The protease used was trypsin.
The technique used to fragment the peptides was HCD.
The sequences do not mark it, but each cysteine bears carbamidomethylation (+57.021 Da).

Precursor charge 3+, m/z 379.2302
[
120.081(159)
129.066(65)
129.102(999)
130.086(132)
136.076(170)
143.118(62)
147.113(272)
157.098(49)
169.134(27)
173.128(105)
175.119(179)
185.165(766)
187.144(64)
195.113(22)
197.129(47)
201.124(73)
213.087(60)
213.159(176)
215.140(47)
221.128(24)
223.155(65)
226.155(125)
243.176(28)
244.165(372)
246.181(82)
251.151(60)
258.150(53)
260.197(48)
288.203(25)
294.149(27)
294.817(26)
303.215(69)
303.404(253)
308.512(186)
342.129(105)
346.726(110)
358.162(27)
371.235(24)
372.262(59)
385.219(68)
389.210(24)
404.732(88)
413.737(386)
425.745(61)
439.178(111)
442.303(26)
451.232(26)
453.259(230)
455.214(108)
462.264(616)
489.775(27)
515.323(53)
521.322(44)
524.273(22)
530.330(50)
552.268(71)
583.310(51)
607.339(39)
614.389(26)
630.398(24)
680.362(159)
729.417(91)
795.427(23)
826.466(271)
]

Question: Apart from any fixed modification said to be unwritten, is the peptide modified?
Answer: Nope.

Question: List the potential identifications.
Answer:
- LVPPDEIKPK 0.99

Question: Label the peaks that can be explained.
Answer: y1 147.113, y2 244.165, y3 372.262, y4++ 243.176, y5 614.389, y6 729.417, y7 826.466, y7++ 413.737, y8++ 462.264, y8+++ 308.512, b2 213.159, y1-H2O 129.102, y1-NH3 130.086, y2-H2O 226.155, y7-H2O++ 404.732, y8-H2O++ 453.259, a2 185.165, int. VP-CO 169.134, int. PP 195.113, int. VP 197.129, int. PD 213.087, int. PDE 342.129, int. DEI 358.162, int. PDEI 455.214, int. PPDEI 552.268, int. PDEIK 583.310, int. PPDEIK 680.362